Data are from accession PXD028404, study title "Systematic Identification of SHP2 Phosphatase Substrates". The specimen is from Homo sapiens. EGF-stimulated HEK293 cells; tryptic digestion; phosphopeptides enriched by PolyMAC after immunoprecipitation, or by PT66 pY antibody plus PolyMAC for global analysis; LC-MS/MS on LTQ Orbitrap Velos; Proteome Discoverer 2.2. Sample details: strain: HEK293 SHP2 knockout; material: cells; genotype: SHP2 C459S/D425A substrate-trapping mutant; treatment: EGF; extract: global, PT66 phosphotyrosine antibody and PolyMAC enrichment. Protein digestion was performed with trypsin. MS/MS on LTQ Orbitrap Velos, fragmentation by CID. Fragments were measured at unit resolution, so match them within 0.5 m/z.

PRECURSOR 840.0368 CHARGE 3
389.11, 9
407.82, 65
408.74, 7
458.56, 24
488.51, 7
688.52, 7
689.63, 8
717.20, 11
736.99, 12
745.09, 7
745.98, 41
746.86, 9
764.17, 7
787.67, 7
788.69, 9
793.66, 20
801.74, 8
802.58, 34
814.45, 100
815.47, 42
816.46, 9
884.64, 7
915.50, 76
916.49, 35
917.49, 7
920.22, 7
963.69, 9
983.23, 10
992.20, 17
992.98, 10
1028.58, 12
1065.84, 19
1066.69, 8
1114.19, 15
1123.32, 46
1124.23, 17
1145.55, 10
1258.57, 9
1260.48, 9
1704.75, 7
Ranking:
1. LC[+58.0055]DFGSASHVADNDITPY[+79.9663]LVSR 0.80
2. LC[+58.0055]DFGSASHVADNDITPYLVS[+79.9663]R 0.10
Positional isomers that this scan does not fully resolve.
From protein: Serine/threonine-protein kinase PRP4 homolog (PRP4K, Q13523)
Protein's organism: Homo sapiens
Fragment matches under the best match: y6(2+) = 407.82, y7(2+) = 458.56, b13(2+) = 688.52, y5 = 717.20, b14-H2O(2+) = 736.99, b14(2+) = 745.98, b15-H2O(2+) = 793.66, b15(2+) or y21(3+) = 802.58, y6 = 814.45, y6 iso1 = 815.47, y7 = 915.50, y7 iso1 = 916.49, y8 = 1028.58, b16 = 1704.75